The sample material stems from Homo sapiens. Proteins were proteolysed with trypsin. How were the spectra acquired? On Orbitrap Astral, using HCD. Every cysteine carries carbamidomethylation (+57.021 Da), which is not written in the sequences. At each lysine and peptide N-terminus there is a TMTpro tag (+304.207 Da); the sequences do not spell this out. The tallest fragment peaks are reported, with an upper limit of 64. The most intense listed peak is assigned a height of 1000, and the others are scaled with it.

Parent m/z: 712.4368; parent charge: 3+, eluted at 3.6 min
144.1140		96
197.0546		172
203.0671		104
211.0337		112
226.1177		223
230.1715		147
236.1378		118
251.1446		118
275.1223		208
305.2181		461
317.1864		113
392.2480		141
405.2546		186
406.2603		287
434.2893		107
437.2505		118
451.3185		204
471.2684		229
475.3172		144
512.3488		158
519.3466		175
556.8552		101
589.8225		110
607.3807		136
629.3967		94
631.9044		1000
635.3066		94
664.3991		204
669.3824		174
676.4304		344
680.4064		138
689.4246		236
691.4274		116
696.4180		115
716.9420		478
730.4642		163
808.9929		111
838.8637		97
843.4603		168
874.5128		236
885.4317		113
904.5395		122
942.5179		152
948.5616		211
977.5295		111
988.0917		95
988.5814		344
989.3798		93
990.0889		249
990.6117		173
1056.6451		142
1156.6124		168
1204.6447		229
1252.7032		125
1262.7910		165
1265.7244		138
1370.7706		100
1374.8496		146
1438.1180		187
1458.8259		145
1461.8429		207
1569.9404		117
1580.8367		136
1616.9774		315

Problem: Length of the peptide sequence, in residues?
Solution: The peptide is 11 residues long.

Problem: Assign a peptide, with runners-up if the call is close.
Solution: {"TLPQEPGKPQK": "almost certain, 99%"}

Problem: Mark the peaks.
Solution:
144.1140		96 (unassigned)
197.0546		172 (unassigned)
203.0671		104 (unassigned)
211.0337		112 (unassigned)
226.1177		223 (unassigned)
230.1715		147 (unassigned)
236.1378		118 (unassigned)
251.1446		118 (unassigned)
275.1223		208 (unassigned)
305.2181		461 (unassigned)
317.1864		113 (unassigned)
392.2480		141 (unassigned)
405.2546		186 (unassigned)
406.2603		287 (b1)
434.2893		107 (y1-NH3)
437.2505		118 (unassigned)
451.3185		204 (y1)
471.2684		229 (unassigned)
475.3172		144 (unassigned)
512.3488		158 (unassigned)
519.3466		175 (b2)
556.8552		101 (unassigned)
589.8225		110 (unassigned)
607.3807		136 (unassigned)
629.3967		94 (unassigned)
631.9044		1000 (y6²⁺)
635.3066		94 (unassigned)
664.3991		204 (unassigned)
669.3824		174 (unassigned)
676.4304		344 (y3)
680.4064		138 (unassigned)
689.4246		236 (unassigned)
691.4274		116 (unassigned)
696.4180		115 (y7²⁺)
716.9420		478 (unassigned)
730.4642		163 (unassigned)
808.9929		111 (y9²⁺)
838.8637		97 (unassigned)
843.4603		168 (unassigned)
874.5128		236 (unassigned)
885.4317		113 (unassigned)
904.5395		122 (unassigned)
942.5179		152 (unassigned)
948.5616		211 (unassigned)
977.5295		111 (unassigned)
988.0917		95 (unassigned)
988.5814		344 (unassigned)
989.3798		93 (unassigned)
990.0889		249 (unassigned)
990.6117		173 (unassigned)
1056.6451		142 (unassigned)
1156.6124		168 (unassigned)
1204.6447		229 (unassigned)
1252.7032		125 (unassigned)
1262.7910		165 (y6)
1265.7244		138 (unassigned)
1370.7706		100 (unassigned)
1374.8496		146 (y7-NH3)
1438.1180		187 (unassigned)
1458.8259		145 (unassigned)
1461.8429		207 (unassigned)
1569.9404		117 (unassigned)
1580.8367		136 (unassigned)
1616.9774		315 (y9)

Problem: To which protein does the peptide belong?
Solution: Microtubule-associated protein 1A (MAP1A, P78559), residues 1124 to 1134.